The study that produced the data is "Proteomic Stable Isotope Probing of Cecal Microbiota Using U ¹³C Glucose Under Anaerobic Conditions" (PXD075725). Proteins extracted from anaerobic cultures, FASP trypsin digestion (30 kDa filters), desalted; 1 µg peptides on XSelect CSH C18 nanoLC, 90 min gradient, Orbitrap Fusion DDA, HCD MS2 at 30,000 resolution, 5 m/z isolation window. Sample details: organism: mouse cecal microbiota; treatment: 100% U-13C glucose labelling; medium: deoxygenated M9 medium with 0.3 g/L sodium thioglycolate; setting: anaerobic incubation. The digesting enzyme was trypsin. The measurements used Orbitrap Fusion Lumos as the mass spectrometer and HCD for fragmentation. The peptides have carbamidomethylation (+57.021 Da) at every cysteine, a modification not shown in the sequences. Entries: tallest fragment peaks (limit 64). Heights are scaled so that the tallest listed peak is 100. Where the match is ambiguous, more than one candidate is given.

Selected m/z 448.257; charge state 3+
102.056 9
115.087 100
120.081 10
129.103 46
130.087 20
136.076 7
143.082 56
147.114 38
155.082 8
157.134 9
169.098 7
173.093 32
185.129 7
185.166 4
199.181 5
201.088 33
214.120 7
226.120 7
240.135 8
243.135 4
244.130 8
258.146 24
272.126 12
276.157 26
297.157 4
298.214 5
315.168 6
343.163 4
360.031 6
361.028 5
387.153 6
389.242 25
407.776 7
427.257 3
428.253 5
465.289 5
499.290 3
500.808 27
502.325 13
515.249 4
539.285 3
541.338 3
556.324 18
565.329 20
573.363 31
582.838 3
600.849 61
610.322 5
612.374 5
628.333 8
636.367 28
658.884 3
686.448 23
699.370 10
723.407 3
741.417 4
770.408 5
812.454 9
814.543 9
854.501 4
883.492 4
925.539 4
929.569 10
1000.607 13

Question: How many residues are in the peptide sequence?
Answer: Peptide length = 13 residues.

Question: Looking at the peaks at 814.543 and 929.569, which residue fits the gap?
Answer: The separation is 115.026, consistent with aspartate (D) at residue mass 115.027.

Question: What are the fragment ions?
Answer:
147.114	y1+
276.157	y2+
389.242	y3+
502.325	y4+
573.363	y5+
686.448	y6+
814.543	y7+
407.776	y7++
929.569	y8+
465.289	y8++
1000.607	y9+
500.808	y9++
565.329	y10++
600.849	y11++
636.367	y12++
143.082	b2+
214.120	b3+
343.163	b4+
770.408	b8+
129.103	y1-H2O+
130.087	y1-NH3+
258.146	y2-H2O+
115.087	a2+
315.168	a4+
157.134	int IA-CO
173.093	int AE-CO
185.129	int IA
201.088	int AE
243.135	int LE
244.130	int DK
272.126	int AAE
298.214	int IAI
387.153	int AEAD
427.257	int AILE
428.253	int ADKI
102.056	immonium E

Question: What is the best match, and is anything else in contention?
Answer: AAAEADKIAILEK
How sure: firm
Other contenders: nothing close

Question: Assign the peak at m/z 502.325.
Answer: At m/z 502.325 the ion is y4+, which denotes the last 4 residues (ILEK), charge 1+.

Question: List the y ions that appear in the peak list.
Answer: y1, y2, y3, y4, y5, y6, y7, y8, y9, y10, y11 and y12.